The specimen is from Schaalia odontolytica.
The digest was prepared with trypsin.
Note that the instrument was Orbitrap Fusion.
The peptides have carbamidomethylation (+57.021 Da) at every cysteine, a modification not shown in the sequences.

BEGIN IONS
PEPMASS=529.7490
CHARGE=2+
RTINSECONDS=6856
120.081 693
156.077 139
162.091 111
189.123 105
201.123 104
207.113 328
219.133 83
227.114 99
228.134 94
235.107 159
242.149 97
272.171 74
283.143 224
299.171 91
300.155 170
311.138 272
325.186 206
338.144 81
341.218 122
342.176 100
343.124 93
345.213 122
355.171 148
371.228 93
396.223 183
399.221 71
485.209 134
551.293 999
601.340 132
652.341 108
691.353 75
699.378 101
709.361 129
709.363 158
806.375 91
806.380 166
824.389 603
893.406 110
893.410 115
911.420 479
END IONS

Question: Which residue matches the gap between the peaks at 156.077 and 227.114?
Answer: Peak-to-peak difference 71.037; matches alanine (A), residue mass 71.037.

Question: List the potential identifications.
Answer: FSDGTPVQAH (0.99)

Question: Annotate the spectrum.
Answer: 551.29: y5, 120.08: imm(F), 824.39: y8, 911.42: y9, 207.11: a2, 325.19: int(PVQ), 396.22: int(PVQA), 806.38: y8-H2O, 235.11: b2, 709.36: y7, 355.17: y3, 156.08: y1, 893.41: y9-H2O, 652.34: y6, 227.11: y2, 228.13: int(VQ), 299.17: int(VQA), 338.14: y3-NH3, 691.35: y7-H2O

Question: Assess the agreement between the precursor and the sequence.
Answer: A theoretical m/z of 529.7487 puts the error at +0.5 ppm.